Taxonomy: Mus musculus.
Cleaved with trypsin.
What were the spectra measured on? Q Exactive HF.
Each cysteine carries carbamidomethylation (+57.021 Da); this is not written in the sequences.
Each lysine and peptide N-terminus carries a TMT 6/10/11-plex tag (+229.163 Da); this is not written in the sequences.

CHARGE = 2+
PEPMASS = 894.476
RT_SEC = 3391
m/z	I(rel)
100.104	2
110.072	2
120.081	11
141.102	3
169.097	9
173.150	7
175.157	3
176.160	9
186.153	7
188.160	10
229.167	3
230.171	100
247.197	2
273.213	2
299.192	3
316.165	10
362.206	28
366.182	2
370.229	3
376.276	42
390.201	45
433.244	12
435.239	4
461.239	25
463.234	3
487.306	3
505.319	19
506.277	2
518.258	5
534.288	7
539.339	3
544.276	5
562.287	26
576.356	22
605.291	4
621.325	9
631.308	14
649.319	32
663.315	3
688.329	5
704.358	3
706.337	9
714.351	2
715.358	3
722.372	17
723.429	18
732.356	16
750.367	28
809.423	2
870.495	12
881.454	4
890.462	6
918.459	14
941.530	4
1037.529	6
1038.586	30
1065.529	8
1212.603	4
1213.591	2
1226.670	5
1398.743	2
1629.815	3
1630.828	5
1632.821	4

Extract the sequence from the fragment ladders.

A precursor at m/z 894.476 with charge 2+ means a neutral mass of 1786.937 Da.

Starting from water plus a proton (19.018), the y series reads from the C-terminus:
y1 376.276: +357.258 = K(+229.16)
y2 505.319: +129.043 = E
y3 576.356: +71.037 = A
y4 723.429: +147.073 = F
y5 870.495: +147.066 = F
y6 941.530: +71.035 = A
y7 1038.586: +97.056 = P
y9 1226.670: +188.084 = possibly S + T (order not shown)
y11 1398.743: +172.073 = possibly A + T (order not shown)
Between the last y ion and the whole peptide (MH+): 389.20 = C(+57.02) with the terminal +229.16

b ladder as read from the N-terminus, with a proton (1.007) as the base:
b1 390.201: +389.194 = C(+57.02) with the terminal +229.16
b2 461.239: +71.038 = A
b3 562.287: +101.048 = T
b4 649.319: +87.032 = S
b5 750.367: +101.048 = T
b7 918.459: +168.092 = possibly A + P (order not shown)
b8 1065.529: +147.070 = F
b9 1212.603: +147.074 = F
Step from the final b ion to the whole peptide (MH+ - H2O): 557.33 = a gap that this step does not resolve

The match is the peptide CATSTPAFFAEK. Its calculated mass is 1786.933 Da.

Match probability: 99%
Marked peaks:
- 376.28: y1+
- 505.32: y2+
- 576.36: y3+
- 723.43: y4+
- 870.50: y5+
- 941.53: y6+
- 1038.59: y7+
- 1226.67: y9+
- 1398.74: y11+
- 390.20: b1+
- 461.24: b2+
- 562.29: b3+
- 649.32: b4+
- 750.37: b5+
- 918.46: b7+
- 1065.53: b8+
- 1212.60: b9+
- 487.31: y2-H2O+
- 544.28: b3-H2O+
- 631.31: b4-H2O+
- 732.36: b5-H2O+
- 362.21: a1+
- 433.24: a2+
- 534.29: a3+
- 621.33: a4+
- 722.37: a5+
- 890.46: a7+
- 1037.53: a8+
- 141.10: internal PA-CO
- 169.10: internal PA
- 316.17: internal PAF
- 366.18: internal AFF
- 463.23: internal PAFF
- 663.32: internal PAFFAE
- 120.08: imm F
- 230.17: intact tag